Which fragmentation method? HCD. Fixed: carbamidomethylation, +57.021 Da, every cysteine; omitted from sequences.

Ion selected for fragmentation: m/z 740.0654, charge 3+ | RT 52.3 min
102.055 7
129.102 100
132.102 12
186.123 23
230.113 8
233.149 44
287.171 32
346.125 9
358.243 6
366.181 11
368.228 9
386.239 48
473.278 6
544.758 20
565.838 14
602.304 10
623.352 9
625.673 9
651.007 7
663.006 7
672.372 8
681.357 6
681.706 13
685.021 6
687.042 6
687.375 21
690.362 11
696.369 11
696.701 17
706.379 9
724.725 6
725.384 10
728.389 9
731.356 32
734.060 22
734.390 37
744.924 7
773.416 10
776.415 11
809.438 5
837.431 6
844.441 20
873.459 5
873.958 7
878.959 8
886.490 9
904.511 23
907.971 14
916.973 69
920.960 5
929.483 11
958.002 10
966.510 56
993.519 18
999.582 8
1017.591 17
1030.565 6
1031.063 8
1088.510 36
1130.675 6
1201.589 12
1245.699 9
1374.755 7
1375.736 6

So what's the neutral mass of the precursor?
Neutral mass = 3 × (m/z − 1.00728) = 2217.174 Da.

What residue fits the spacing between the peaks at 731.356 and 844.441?
The difference is 113.085, which corresponds to leucine or isoleucine (L/I), residue mass 113.084.

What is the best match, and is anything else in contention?
TGKVSEEIEDIIKKGETQTL
Chance of being right: 0.99

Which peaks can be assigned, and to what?
* 102.055 = Imm-E
* 132.102 = y1
* 186.123 = internal-GK
* 230.113 = internal-TQ
* 233.149 = y2
* 287.171 = b3
* 346.125 = internal-SEE
* 358.243 = a4
* 366.181 = b7 2+
* 368.228 = b4-H2O
* 386.239 = b4
* 473.278 = b5
* 544.758 = b10 2+
* 565.838 = y10 2+
* 602.304 = b6
* 623.352 = y11 2+
* 687.375 = y18 3+
* 706.379 = y19 3+
* 731.356 = b7
* 734.060 = prec-H2O 3+
* 734.390 = prec-NH3 3+
* 776.415 = y7
* 844.441 = b8
* 873.459 = y15 2+
* 873.958 = y15 2+ isotope
* 878.959 = b16 2+
* 886.490 = y8-H2O
* 904.511 = y8
* 907.971 = y16-H2O 2+
* 916.973 = y16 2+
* 929.483 = b17 2+
* 958.002 = y17-NH3 2+
* 966.510 = y17 2+
* 993.519 = b18 2+
* 999.582 = y9-H2O
* 1017.591 = y9
* 1030.565 = y18 2+
* 1031.063 = y18 2+ isotope
* 1088.510 = b10
* 1130.675 = y10
* 1201.589 = b11
* 1245.699 = y11
* 1374.755 = y12